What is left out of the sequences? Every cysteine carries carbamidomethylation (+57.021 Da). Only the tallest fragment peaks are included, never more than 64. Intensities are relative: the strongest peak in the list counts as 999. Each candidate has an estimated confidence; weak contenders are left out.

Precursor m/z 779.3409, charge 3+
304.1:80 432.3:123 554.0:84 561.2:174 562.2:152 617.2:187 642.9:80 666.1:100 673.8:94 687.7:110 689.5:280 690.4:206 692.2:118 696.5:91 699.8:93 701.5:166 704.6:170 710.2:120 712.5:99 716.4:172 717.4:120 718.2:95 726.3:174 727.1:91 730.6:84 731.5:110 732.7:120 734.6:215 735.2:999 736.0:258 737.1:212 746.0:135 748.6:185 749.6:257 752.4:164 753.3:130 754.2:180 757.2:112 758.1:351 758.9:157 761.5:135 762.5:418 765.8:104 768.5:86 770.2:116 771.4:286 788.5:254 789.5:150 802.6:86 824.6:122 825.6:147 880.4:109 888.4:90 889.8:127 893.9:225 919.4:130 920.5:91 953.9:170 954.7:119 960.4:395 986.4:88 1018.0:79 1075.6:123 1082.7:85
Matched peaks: y2 +ER 304.1, y3 +Q 432.3, y4 +E 561.2, y5 +Q 689.5, y6 +V 788.5, y7 +M 919.4, y11^2 735.2, y16^2 960.4, b7 726.3, b15^2 824.6, b16^2 +Q 888.4, y6-17 771.4, y6 isotope 789.5, y7 isotope 920.5
Sequence: MGEVHDGAATM[+15.9949]DWMVQEQER
Match confidence: moderate
Lower-ranked matches: MGEVHDGAATMDWM[+15.9949]VQEQER (very low)
The fragments leave the site open.

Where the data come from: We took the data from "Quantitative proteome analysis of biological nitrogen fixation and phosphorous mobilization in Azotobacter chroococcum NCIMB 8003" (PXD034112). Sample conditions: organism: Azotobacter chroococcum; strain: NCIMB 8003; material: cells. Digestion of the proteins employed trypsin. The instrument in this experiment was Orbitrap Fusion; ions were fragmented by CID. Expect fragment mass errors of up to 0.5 m/z.